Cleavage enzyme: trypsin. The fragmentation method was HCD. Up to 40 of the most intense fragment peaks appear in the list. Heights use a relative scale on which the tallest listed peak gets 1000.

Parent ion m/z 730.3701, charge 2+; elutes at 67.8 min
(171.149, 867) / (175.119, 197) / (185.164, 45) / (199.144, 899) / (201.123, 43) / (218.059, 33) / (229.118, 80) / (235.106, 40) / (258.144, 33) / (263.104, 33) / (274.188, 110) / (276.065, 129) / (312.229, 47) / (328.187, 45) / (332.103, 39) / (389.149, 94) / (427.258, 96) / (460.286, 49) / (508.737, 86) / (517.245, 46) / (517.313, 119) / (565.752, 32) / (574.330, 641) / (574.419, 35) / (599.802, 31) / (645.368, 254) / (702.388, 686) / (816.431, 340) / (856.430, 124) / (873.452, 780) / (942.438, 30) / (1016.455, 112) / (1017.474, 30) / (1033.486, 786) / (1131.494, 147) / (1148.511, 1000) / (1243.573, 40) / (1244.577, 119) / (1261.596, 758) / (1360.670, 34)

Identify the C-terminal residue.
Arginine (R).

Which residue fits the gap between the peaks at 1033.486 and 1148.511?
Measured gap 115.025 versus residue mass 115.027: a match to aspartate (D).

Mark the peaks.
y1 at 175.119, y2 at 274.188, y4 at 460.286, y5 at 517.313, y6 at 574.330, y7 at 645.368, y8 at 702.388, y9 at 816.431, y10 at 873.452, y11 at 1033.486, y11++ at 517.245, y12 at 1148.511, y13 at 1261.596, y14 at 1360.670, b2 at 199.144, b3 at 312.229, b4 at 427.258, y10-NH3 at 856.430, y11-NH3 at 1016.455, y11-NH3++ at 508.737, y12-NH3 at 1131.494, y12-H2O++ at 565.752, y13-H2O at 1243.573, y13-NH3 at 1244.577, a2 at 171.149, internal-LD-CO at 201.123, internal-C[Carbamidomethyl]G at 218.059, internal-LD at 229.118, internal-DC[Carbamidomethyl] at 276.065, internal-VLD at 328.187, internal-C[Carbamidomethyl]GN at 332.103, internal-LDC[Carbamidomethyl] at 389.149

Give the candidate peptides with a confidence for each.
VVLDC[Carbamidomethyl]GNGAGGSVVR, 99%

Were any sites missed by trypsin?
There are none.

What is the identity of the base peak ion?
mz=1148.511; ion=y12; description=the last 12 residues (DCGNGAGGSVVR), charge 1+